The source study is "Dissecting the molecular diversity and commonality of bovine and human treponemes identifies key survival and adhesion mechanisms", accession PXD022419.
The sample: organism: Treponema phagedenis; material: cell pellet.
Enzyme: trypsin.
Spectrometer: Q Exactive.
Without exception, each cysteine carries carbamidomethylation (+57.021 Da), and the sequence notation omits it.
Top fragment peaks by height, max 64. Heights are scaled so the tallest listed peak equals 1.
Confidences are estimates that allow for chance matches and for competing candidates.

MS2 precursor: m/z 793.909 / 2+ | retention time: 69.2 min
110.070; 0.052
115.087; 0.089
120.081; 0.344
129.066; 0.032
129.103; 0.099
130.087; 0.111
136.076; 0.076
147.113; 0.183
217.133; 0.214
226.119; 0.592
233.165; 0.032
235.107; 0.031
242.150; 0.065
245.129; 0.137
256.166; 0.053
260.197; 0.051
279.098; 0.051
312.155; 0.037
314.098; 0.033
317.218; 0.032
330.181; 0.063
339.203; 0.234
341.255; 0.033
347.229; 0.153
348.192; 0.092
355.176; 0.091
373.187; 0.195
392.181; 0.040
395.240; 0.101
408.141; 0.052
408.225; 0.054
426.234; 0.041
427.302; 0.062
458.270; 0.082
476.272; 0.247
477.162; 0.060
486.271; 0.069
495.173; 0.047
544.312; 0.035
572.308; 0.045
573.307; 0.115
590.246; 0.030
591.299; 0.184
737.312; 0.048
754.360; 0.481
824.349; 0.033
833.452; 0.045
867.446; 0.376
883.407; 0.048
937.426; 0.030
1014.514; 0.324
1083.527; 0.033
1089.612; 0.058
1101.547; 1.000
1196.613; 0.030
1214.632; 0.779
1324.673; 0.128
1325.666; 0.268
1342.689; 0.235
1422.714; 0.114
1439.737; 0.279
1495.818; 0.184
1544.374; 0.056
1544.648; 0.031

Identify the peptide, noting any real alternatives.
FPQLSFIYDESIK
Estimated probability: 99%

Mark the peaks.
y9 1101.547 | y10 1214.632 | internal PQ 226.119 | y6 754.360 | y7 867.446 | imm(F) 120.081 | y8 1014.514 | y12 1439.737 | y11-NH3 1325.666 | y4 476.272 | y11 1342.689 | internal PQL 339.203 | a2 217.133 | b3 373.187 | y5 591.299 | y1 147.113 | y3 347.229 | b2 245.129 | y11-H2O 1324.673 | b5 573.307 | y1-NH3 130.087 | y1-H2O 129.103 | internal LSF 348.192 | b3-H2O 355.176 | imm(Y) 136.076 | b4 486.271 | internal QL 242.150 | internal LSF-H2O 330.181 | internal YDE 408.141 | internal YD 279.098 | y2 260.197 | internal YDES 495.173 | b7 833.452 | internal PQLS 426.234 | internal IYD 392.181 | y9-H2O 1083.527 | internal SF 235.107 | y10-H2O 1196.613

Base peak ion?
At m/z 1101.547: y9, corresponding to the last 9 residues (SFIYDESIK), charge 1+.

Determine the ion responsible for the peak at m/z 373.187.
You are looking at b3 at m/z 373.187, which corresponds to the first 3 residues (FPQ), charge 1+.

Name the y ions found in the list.
y1, y2, y3, y4, y5, y6, y7, y8, y9, y10, y11 and y12.

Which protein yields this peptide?
Ribosome-binding factor A (rbfA, A0A0B7H1K7, Treponema phagedenis), residues 89 to 101.